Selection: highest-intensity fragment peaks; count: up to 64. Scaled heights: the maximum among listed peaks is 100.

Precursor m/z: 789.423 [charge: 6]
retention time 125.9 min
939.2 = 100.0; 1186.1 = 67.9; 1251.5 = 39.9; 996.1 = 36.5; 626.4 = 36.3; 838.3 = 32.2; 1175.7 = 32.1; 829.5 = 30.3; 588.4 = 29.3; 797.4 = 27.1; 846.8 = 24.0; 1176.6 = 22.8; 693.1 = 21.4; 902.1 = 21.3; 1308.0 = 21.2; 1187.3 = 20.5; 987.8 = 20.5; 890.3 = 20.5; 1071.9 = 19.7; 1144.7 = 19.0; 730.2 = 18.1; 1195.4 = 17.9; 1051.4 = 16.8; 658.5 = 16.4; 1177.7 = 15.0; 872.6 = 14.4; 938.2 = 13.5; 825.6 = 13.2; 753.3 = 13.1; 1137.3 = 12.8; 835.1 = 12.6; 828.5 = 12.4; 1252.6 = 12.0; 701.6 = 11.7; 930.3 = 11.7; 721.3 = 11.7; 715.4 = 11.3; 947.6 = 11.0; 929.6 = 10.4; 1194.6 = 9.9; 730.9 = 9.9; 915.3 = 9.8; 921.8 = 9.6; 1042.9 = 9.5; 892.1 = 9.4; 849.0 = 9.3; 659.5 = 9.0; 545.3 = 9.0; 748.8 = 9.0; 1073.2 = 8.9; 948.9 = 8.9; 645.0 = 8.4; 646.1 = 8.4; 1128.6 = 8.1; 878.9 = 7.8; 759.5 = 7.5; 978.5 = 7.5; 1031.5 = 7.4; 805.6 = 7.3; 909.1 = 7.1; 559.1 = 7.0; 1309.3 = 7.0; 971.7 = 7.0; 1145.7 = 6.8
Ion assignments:
b22++ 1251.5
y9+ 1175.7
b7-NH3+ 829.5
y9+ iso1 1176.6
b23++ 1308.0
y5+ 658.5
b7-H2O+ 828.5
b21++ 1194.6
y4+ 545.3
y10++ 645.0
y6+ 805.6
Matches: {"DIDMSKRAGELTTEELERIVTIIQNPSQFKIPSWFLNRQK": "very likely"}
PTMs: none; Molecular formula: C210H340N58O64S; Monoisotopic mass: 4730.4854 Da; Matched intensity: 19%; Cleavages seen: 8 of 39; Organism: Schizosaccharomyces pombe

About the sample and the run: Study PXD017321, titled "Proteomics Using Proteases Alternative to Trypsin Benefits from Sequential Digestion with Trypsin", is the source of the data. The material is from Schizosaccharomyces pombe OY26. Recorded for this sample: strain: oy26; material: whole cell lysate; extract: in-gel digest with AspN. Digested with Asp-N. Precursors were fragmented using CID; instrument: LTQ Orbitrap Elite. Fragment masses are of low resolution, good to about 0.5 m/z.